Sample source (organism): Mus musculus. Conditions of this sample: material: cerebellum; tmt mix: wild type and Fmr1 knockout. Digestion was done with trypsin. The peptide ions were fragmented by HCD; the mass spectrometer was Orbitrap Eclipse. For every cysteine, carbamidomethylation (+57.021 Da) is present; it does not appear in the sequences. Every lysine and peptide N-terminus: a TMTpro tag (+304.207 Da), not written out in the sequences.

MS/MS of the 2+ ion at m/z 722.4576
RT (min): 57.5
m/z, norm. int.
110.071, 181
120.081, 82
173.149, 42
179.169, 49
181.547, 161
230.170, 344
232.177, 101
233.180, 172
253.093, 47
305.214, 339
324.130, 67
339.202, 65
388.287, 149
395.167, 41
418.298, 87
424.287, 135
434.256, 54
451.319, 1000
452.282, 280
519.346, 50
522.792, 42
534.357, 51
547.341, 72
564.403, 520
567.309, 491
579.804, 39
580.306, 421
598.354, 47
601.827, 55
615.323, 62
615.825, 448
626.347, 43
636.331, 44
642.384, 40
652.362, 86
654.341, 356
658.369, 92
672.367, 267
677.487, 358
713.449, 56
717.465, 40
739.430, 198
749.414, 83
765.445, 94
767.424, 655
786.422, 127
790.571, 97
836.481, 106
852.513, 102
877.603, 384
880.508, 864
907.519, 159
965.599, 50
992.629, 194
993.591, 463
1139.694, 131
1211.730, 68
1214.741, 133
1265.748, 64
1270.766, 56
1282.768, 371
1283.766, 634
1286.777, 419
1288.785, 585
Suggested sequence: FDSLLLK (confidence 0.99)
Monoisotopic mass: 1442.8994 Da | Backbone bonds with an ion: 6 of 6 | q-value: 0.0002 | Source protein: Zinc finger CCCH-type with G patch domain-containing protein (Zgpat, Q8VDM1) | Observed mass: 1442.901 Da | Stretches of unproven order: none
Peak labels: immonium F (120.081), whole tag (305.214), a1 (424.287), y1 (451.319), b1 (452.282), y2 (564.403), b2 (567.309), a3 (626.347), b3-H2O (636.331), b3 (654.341), y3 (677.487), p-H2O^2 (713.449), a4 (739.430), b4-H2O (749.414), b4 (767.424), y4 (790.571), a5 (852.513), y5 (877.603), b5 (880.508), a6 (965.599), y6 (992.629), b6 (993.591)